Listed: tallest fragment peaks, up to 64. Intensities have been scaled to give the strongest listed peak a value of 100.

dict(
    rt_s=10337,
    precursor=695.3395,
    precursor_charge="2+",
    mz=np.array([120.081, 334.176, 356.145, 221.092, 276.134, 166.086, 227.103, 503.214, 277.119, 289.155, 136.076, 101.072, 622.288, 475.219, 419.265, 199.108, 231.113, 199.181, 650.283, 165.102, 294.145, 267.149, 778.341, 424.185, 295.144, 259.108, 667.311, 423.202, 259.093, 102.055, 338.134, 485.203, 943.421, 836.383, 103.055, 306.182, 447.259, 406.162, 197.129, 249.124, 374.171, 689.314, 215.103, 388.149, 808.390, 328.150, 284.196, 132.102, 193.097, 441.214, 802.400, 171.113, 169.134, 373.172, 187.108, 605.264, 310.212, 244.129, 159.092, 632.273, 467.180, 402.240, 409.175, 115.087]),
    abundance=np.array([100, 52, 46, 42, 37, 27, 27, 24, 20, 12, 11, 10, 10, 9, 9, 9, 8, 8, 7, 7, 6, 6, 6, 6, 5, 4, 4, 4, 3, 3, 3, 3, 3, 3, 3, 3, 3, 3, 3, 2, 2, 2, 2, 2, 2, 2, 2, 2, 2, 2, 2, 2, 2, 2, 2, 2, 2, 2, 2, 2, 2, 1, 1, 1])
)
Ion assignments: 120.08 imm. F; 334.18 b3+; 356.15 internal-PEE; 221.09 b2+; 276.13 y2-H2O+; 166.09 y1+; 227.10 internal-PE; 503.21 internal-PEEF; 277.12 y2-NH3+; 136.08 imm. Y; 101.07 imm. Q; 419.27 a4+; 199.11 internal-PE-CO; 650.28 internal-PEEFF; 294.15 y2+; 267.15 internal-FF-CO; 778.34 internal-PEEFFQ; 424.19 y3-NH3+; 295.14 internal-FF; 423.20 y3-H2O+; 259.09 internal-EE; 102.06 imm. E; 338.13 internal-PEE-H2O; 943.42 y7+; 306.18 a3+; 447.26 b4+; 406.16 internal-EEF; 388.15 internal-EEF-H2O; 284.20 internal-GLI; 193.10 a2+; 441.21 y3+; 802.40 b7+; 171.11 internal-GL
Candidate sequences:
1. YGLIPEEFFQF - 99%
Mods: none; Precursor error: -0.6 ppm; Matched intensity: 82%; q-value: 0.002; Protein match: ATP synthase peripheral stalk subunit b, mitochondrial (ATP5PB, P24539); Residues: 56-66; Protein's organism: Homo sapiens; Cleavage: one end was not made by the enzyme; Residues the ladder does not order: Y1-G2, P5-E7

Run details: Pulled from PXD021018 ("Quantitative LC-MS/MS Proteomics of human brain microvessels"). Taxonomy: Homo sapiens. Recorded for this sample: material: brain microvessels; extract: tryptic peptides (FASP). Digestion was done with trypsin. Precursors were fragmented using HCD; instrument: Q Exactive HF.